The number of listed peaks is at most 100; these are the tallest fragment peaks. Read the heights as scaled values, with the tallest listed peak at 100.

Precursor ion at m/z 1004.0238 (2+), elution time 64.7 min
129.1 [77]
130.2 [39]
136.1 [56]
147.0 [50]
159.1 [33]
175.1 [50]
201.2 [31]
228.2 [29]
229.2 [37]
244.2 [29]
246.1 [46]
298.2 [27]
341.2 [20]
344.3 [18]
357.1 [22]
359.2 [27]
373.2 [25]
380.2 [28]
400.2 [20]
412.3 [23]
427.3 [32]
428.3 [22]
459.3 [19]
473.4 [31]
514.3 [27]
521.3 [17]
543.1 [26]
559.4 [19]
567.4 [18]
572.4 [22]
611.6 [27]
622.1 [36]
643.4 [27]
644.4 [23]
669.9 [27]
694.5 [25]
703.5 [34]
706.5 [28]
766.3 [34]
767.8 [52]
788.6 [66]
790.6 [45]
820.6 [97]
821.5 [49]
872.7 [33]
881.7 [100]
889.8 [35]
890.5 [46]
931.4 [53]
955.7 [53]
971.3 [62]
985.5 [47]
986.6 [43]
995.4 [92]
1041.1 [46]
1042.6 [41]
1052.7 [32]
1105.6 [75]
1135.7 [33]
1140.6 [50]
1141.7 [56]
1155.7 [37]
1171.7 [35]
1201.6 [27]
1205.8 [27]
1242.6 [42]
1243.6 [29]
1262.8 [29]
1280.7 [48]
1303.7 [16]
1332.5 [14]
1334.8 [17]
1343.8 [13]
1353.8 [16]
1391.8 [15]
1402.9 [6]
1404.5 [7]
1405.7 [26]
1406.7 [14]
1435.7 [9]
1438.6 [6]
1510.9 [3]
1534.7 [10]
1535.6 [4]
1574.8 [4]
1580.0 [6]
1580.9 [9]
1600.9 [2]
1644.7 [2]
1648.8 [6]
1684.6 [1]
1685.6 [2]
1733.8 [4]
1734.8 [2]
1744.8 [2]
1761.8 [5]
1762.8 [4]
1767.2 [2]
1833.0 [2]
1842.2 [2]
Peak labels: 147.0 -> y1 +K, 246.1 -> y2 +V, 359.2 -> y3 +L, 473.4 -> y4 +N, 1052.7 -> y9, 1435.7 -> y12 +QRV, 229.2 -> b2 +VE, 459.3 -> b4 +TE, 572.4 -> b5 +I, 1042.6 -> b9, 1171.7 -> b10 +E, 1242.6 -> b11 +A, 1405.7 -> b12 +Y, 703.5 -> b12(2+), 1534.7 -> b13 +E, 1648.8 -> b14 +N, 1761.8 -> b15 +L, 129.1 -> y1-H2O, 228.2 -> y2-H2O, 341.2 -> y3-H2O, 567.4 -> y10-H2O(2+), 1744.8 -> b15-NH3, 201.2 -> a2, 1733.8 -> a15, 995.4 -> prec-H2O(2+), 136.1 -> imm(Y), 1243.6 -> b11 isotope, 1406.7 -> b12 isotope, 1535.6 -> b13 isotope, 1762.8 -> b15 isotope
Proposed peptide: VETEIQRVSEAYENLVK (prob. 0.99)
Mods: none; Monoisotopic mass: 2006.0320 Da; Precursor mass error: +0.5 ppm; Explained intensity: 29%; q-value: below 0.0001; Species: Mus musculus; Precursor neutral mass: 2006.033 Da; Order not shown by the fragments: V1-E2, T3-E4, Q6-V8

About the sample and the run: The specimen is from Mus musculus. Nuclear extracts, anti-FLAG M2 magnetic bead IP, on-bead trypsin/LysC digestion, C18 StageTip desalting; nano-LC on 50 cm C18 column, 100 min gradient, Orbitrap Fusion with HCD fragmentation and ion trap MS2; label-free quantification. Recorded for this sample: strain: TX1072 female embryonic stem cell line or derived clone; material: embryonic stem cell nuclear extract; extract: anti-FLAG immunoprecipitation, on-bead digest. Protease for the digest: trypsin. Note that the data were acquired on Orbitrap Fusion with HCD fragmentation. The fragment scans are low resolution (about ±0.5 m/z).